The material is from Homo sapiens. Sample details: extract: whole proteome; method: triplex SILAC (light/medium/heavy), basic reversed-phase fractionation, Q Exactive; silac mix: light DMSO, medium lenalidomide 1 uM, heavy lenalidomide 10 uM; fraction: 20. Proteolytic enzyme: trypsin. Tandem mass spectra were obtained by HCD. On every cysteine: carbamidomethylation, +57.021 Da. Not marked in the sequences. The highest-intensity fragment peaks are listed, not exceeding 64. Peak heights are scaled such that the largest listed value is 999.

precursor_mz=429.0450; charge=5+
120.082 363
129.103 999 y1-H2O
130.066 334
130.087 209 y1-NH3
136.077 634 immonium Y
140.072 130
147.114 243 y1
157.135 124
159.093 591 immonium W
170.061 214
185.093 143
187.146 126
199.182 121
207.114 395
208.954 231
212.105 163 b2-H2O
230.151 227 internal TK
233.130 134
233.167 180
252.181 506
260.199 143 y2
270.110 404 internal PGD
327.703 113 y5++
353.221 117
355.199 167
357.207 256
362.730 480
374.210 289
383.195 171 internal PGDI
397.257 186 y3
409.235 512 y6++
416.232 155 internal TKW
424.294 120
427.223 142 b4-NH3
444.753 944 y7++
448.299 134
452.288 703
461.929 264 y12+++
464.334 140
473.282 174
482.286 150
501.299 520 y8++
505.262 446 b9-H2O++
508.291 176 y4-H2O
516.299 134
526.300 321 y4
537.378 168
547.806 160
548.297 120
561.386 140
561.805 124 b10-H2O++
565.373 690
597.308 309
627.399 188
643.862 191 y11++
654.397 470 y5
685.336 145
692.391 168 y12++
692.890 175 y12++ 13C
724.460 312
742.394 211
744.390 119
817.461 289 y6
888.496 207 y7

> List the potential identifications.
QTITKWPGDILAYKEHLK
Confidence: very high, 99%
Could also be: nothing close

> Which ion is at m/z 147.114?
The annotation at m/z 147.114 is y1, which stands for the last residue (K), charge 1+.

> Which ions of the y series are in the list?
y1, y2, y3, y4, y5, y6, y7, y8, y11 and y12.

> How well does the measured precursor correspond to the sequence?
+9.6 ppm, based on a calculated m/z of 429.0409.

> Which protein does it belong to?
ATP-binding cassette sub-family F member 2 (ABCF2, Q9UG63), residues 589 to 606.